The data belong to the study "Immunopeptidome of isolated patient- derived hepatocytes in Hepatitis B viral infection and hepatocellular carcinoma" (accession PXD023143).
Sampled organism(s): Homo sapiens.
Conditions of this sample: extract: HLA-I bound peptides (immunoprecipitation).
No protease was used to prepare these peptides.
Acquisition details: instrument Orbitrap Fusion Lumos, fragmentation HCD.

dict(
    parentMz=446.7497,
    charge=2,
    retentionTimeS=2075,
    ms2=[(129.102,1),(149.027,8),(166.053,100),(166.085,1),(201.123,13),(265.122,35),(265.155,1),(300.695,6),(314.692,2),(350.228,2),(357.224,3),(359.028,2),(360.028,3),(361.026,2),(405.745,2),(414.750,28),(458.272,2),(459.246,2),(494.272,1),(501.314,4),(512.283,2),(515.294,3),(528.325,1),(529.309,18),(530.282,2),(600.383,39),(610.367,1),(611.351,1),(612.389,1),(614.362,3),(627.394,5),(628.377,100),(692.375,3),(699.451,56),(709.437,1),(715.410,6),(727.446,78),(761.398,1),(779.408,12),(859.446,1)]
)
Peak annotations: 166.053 -> y1; 201.123 -> b2; 265.122 -> y2; 265.155 -> b5++; 314.692 -> b6++; 357.224 -> b3; 414.750 -> precursor-CH4SO++; 458.272 -> b4; 501.314 -> a5; 512.283 -> b5-NH3; 529.309 -> b5; 600.383 -> a6; 610.367 -> b6-H2O; 611.351 -> b6-NH3; 628.377 -> b6; 692.375 -> y6; 699.451 -> a7; 709.437 -> b7-H2O; 715.410 -> y7-CH4SO; 727.446 -> b7; 761.398 -> y7-H2O; 779.408 -> y7
ID: ISRTAVVM[Oxidation]
Confidence: 99%
Modified residues: oxidation on M8
Monoisotopic mass: 891.4848 Da
Precursor error: +0.1 ppm
Share of listed intensity explained: 92%
Cleavages seen: 7 of 7
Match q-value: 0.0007
Protein: Splicing factor 3B subunit 1 (SF3B1, O75533)
Protein positions: 955-962
Neutral mass: 891.485 Da
Residues whose order the peaks leave open: none